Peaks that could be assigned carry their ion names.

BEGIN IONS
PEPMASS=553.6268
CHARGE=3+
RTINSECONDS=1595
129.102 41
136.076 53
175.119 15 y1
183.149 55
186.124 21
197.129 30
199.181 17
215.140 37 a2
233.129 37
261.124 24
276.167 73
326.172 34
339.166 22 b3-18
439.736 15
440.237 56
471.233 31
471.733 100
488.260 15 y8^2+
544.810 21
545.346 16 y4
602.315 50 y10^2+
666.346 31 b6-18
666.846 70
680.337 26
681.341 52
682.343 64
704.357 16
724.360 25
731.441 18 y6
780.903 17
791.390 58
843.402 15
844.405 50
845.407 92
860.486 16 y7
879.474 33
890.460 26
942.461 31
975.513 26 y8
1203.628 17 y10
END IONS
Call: EINVDLDESVIKER [confident, 99%]
Modified residues: none; Theoretical neutral mass: 1657.8523 Da; Precursor mass error: +3.8 ppm; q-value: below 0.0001; Protein match: Dihydroxy-acid dehydratase (ilvD, Q6M0F3); Location: 504-517; Measured neutral mass: 1657.859 Da; Residues the ladder does not order: E1-V4, D5-L6, S9-V10, I11-E13

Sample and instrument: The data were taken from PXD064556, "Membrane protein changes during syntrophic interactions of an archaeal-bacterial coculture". The study's record names Nitratidesulfovibrio vulgaris str. Hildenborough and Methanococcus maripaludis S2. Sample details: treatment: monoculture; material: whole cells; medium: CCMA medium, anaerobic, 37 °C; time: stationary phase. The protease here was trypsin. The fragmentation method was HCD, and the measurements were made on Orbitrap Exploris 480.